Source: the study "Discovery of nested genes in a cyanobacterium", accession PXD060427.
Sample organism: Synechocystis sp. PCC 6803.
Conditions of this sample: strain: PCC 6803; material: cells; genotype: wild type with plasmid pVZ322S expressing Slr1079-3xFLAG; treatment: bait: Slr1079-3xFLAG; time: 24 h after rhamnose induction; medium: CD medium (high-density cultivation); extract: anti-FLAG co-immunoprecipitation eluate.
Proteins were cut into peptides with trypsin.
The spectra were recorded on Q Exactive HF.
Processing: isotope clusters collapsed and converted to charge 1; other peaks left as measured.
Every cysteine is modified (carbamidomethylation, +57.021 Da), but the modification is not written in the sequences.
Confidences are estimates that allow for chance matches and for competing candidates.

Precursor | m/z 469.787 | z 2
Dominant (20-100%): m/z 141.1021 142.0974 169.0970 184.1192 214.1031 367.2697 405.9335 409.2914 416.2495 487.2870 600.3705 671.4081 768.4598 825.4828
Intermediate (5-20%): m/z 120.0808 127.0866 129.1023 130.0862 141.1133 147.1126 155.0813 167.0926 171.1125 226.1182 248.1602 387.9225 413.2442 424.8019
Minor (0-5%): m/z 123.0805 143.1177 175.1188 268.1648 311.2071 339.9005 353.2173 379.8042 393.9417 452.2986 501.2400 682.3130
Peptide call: LGPALAPATK
Confidence: very strong, 99%
Chemical formula: C43H75N11O12
Share of listed intensity explained: 55%
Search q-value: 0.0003
Source protein: Iron uptake protein A1 (futA1, P72827)
Position in protein: 343-352
Species: Synechocystis sp.
Precursor neutral mass: 937.559 Da
Peak assignments:
ion	m/z
GP-28 internal	127.0866
y1-18	129.1023
y1-17	130.0862
PA-28 internal	141.1021
a2	143.1177
y1	147.1126
GP internal	155.0813
PA internal	169.0970
b2	171.1125
GPA internal	226.1182
y2	248.1602
b3	268.1648
PALA internal	353.2173
y9^2	413.2442
y4	416.2495
y5	487.2870
y6	600.3705
y7	671.4081
y8	768.4598
y9	825.4828